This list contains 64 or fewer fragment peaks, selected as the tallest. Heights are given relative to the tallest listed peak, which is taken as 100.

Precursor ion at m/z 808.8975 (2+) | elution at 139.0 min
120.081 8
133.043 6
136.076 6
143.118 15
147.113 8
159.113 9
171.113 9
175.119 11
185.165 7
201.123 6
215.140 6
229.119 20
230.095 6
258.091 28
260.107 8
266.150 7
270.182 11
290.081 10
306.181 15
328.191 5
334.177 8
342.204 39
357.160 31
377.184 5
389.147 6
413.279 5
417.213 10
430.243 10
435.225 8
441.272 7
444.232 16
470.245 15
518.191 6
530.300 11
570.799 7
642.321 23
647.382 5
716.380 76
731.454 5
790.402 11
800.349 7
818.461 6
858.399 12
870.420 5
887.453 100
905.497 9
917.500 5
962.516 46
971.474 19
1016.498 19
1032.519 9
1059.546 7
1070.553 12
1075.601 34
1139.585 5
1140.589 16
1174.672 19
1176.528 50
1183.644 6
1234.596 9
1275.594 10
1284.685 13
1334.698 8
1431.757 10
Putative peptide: IDLVC(+57.02)EPPSFFHR (prob. 99%)
Modified residues: carbamidomethylation on C5; Elemental formula: C74H109N19O20S; Calculated monoisotopic mass: 1615.7817 Da; Precursor error: -0.8 ppm; Share of listed intensity explained: 35%; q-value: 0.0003; From protein: Pseudouridylate synthase RPUSD4, mitochondrial (RPUSD4, A0A8V1A364); Location: 401-413; Precursor neutral mass: 1615.780 Da; Residues the ladder does not order: I1-D2, P8-H12
Fragment matches: 887.45 y(7), 1176.53 y(9), 342.20 b(3), 229.12 b(2), 1016.50 y(8), 444.23 y(7)^2, 790.40 y(6), 175.12 y(1), 1275.59 y(10), 435.23 y(7)-18^2, 120.08 Imm-F, 441.27 b(4), 133.04 Imm-C(cam), 201.12 a(2), 389.15 int. VC(+57.02)E, 413.28 a(4), 870.42 y(7)-17

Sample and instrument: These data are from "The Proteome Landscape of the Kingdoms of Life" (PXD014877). Experimental condition: organism: Gallus gallus; fraction: high-pH fraction 7. Enzyme: trypsin. Instrument: Q Exactive (fragmentation by HCD).